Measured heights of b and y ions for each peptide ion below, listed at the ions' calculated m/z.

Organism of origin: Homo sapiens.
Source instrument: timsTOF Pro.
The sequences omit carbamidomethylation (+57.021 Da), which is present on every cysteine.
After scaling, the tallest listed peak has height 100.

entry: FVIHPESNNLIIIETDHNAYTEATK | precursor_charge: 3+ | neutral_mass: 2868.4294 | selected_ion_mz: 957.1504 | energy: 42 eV
# mass,RelativeIntensity,label
497.287,52.9,b4
517.749,53.7,y9++
549.288,70.6,y5
575.262,64.0,y10++
576.296,55.9,b10++
632.838,89.0,b11++
689.380,71.3,b12++
690.307,53.7,y12++
803.391,69.9,y14++
897.431,27.9,y8
1030.518,61.8,y18++
1038.500,59.6,b9
1138.556,66.2,y20++
1149.517,34.6,y10
1151.584,66.9,b10
1187.082,100.0,y21++
1250.565,67.6,y11
1255.612,14.7,y22++
1492.691,19.8,y13

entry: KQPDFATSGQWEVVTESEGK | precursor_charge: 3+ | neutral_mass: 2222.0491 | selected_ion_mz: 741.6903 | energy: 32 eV
# mass,RelativeIntensity,label
420.209,83.2,y4
650.299,18.1,y6
688.318,50.3,b12++
737.852,100.0,b13++
749.368,43.9,y7
788.394,50.3,b7
875.426,31.0,b8
977.479,43.9,y9
1060.506,43.2,b10
1246.585,51.0,b11
1435.670,52.9,y13

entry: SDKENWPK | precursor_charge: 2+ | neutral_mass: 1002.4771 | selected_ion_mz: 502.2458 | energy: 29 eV
# mass,RelativeIntensity,label
331.161,100.0,b3
430.245,78.2,y3
544.288,28.8,y4
574.247,53.5,b5
673.330,51.2,y5
760.326,63.5,b6
801.425,35.9,y6
916.452,15.9,y7

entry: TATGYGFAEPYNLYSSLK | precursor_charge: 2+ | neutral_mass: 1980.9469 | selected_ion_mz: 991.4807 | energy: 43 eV
# mass,RelativeIntensity,label
260.197,69.1,y2
331.161,84.6,b4
434.261,51.7,y4
494.225,60.4,b5
551.246,48.3,b6
597.324,54.3,y5
698.314,57.7,b7
710.408,45.6,y6
769.352,51.7,b8
824.451,55.7,y7
898.394,84.6,b9
987.515,41.6,y8
1084.567,71.1,y9
1213.610,49.0,y10
1272.553,48.3,b12
1284.647,67.8,y11
1385.637,50.3,b13
1431.715,100.0,y12
1488.737,42.3,y13

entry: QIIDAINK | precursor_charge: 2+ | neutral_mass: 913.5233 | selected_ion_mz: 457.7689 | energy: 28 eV
# mass,RelativeIntensity,label
261.156,47.2,y2
355.234,33.3,b3
374.240,31.1,y3
445.277,100.0,y4
470.261,21.5,b4
541.298,18.4,b5
560.304,58.7,y5
673.388,50.6,y6
768.425,15.0,b7
786.472,26.6,y7